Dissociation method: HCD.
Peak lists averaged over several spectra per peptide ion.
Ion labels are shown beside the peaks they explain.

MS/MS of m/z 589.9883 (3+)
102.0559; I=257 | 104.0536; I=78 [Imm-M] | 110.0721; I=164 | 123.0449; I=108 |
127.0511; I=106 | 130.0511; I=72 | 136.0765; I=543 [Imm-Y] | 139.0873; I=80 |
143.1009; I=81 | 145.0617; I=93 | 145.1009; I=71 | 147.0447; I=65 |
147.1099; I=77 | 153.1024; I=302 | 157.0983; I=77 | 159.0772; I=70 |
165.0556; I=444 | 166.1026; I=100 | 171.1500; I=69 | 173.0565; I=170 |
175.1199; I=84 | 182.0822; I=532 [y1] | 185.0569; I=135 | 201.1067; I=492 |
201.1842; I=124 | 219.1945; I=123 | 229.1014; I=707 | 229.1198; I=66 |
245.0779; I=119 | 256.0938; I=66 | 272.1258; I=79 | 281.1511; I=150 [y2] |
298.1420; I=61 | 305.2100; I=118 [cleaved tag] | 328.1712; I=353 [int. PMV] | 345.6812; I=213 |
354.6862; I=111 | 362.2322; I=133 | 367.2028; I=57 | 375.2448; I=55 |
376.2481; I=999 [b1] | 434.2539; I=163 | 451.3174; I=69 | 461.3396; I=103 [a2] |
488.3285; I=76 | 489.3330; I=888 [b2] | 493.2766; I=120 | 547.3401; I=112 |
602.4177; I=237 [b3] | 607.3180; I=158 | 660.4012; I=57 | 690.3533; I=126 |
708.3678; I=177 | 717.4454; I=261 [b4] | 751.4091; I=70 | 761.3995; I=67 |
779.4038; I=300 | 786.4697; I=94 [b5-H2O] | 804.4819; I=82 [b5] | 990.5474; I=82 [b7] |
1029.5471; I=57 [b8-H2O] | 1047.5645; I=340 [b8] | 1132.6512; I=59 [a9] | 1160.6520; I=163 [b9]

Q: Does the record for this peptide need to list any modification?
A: Yes, this peptide has an iTRAQ 8-plex tag on the N-terminus.

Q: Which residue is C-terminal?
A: Tyrosine, i.e. Y.

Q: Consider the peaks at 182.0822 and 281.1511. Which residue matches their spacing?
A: The spacing of 99.0689 matches valine (V), whose residue mass is 99.0684.

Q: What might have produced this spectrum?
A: (itraq8)-AIIDSADGLPMVVY, 0.99

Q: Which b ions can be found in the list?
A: b1, b2, b3, b4, b5, b7, b8 and b9.

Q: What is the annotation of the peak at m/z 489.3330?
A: That peak, m/z 489.3330, is b2: the first 2 residues (AI), charge 1+.